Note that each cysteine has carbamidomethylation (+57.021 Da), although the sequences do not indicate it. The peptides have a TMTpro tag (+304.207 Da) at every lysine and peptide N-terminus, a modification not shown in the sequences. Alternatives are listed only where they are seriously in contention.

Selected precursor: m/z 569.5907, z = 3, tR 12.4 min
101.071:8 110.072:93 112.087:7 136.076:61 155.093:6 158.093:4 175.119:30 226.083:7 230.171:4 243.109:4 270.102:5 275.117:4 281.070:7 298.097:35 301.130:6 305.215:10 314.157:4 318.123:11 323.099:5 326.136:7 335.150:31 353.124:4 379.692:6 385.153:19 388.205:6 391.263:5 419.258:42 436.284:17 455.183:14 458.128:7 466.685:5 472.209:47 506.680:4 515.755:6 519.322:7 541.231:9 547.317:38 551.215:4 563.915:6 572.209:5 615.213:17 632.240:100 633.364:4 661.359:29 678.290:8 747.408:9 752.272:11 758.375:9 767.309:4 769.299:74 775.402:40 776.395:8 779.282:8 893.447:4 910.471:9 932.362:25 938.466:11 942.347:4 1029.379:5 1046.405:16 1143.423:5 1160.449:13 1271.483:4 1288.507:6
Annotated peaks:
| m/z | ion |
|---|---|
| 175.12 | y1 +R |
| 335.15 | y2 +C |
| 472.21 | y3 +H |
| 632.24 | y4 +C |
| 769.30 | y5 +H |
| 385.15 | y5 2+ |
| 932.36 | y6 +Y |
| 466.69 | y6 2+ |
| 1046.41 | y7 +N |
| 1160.45 | y8 +N |
| 1288.51 | y9 +Q |
| 419.26 | b1 +N |
| 547.32 | b2 +Q |
| 661.36 | b3 +N |
| 775.40 | b4 +N |
| 938.47 | b5 +Y |
| 158.09 | y1-NH3 |
| 318.12 | y2-NH3 |
| 455.18 | y3-NH3 |
| 615.21 | y4-NH3 |
| 752.27 | y5-NH3 |
| 1029.38 | y7-NH3 |
| 1143.42 | y8-NH3 |
| 572.21 | y8-NH3 2+ |
| 1271.48 | y9-NH3 |
| 758.38 | b4-NH3 |
| 391.26 | a1 |
| 519.32 | a2 |
| 633.36 | a3 |
| 747.41 | a4 |
| 910.47 | a5 |
| 563.92 | p-NH3 3+ |
| 243.11 | internal-QN |
| 270.10 | internal-HC-CO |
| 298.10 | internal-HC |
| 301.13 | internal-YH |
| 458.13 | internal-CHC |
| 101.07 | Q immonium |
| 110.07 | H immonium |
| 112.09 | R-NH3 immonium |
| 136.08 | Y immonium |
| 305.22 | intact tag |
Sequence: NQNNYHCHCR - near certain
Modifications: only the fixed ones | Monoisotopic mass: 1705.7486 Da | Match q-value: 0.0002 | Protein match: Sialidase-1 (NEU1, Q99519) | Observed mass: 1705.750 Da | Residues the ladder does not order: none

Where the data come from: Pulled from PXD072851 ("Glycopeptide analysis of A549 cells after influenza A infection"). The sample: organism: Homo sapiens; influenza A virus; strain: A549; material: cells; fraction: F13. The digesting enzyme was trypsin. The experiment used HCD for fragmentation.